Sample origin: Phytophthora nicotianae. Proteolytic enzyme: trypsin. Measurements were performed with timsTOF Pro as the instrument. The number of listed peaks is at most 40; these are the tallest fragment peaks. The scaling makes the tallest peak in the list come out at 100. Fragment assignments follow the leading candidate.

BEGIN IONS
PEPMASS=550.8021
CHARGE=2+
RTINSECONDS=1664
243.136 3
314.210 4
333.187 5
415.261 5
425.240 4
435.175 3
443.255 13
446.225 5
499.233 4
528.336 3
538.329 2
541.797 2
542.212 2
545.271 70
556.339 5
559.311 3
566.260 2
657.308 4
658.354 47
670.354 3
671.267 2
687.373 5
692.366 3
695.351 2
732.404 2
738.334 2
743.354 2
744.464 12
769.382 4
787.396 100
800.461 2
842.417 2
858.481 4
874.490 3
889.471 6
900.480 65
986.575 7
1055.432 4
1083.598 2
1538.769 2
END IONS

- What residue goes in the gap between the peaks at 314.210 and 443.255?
  A difference of 129.045 is observed; it matches glutamate (E), residue mass 129.043.

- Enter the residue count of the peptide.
  Number of residues: 10.

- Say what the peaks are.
  333.19 -> y_3; 545.27 -> y_5; 658.35 -> y_6; 787.40 -> y_7; 900.48 -> y_8; 314.21 -> b_3; 443.26 -> b_4; 556.34 -> b_5; 769.38 -> y_7-H2O; 425.24 -> b_4-H2O; 538.33 -> b_5-H2O; 541.80 -> prec-H2O(2+); 243.14 -> int(IE)

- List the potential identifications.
  SLIELPDGTR, 99%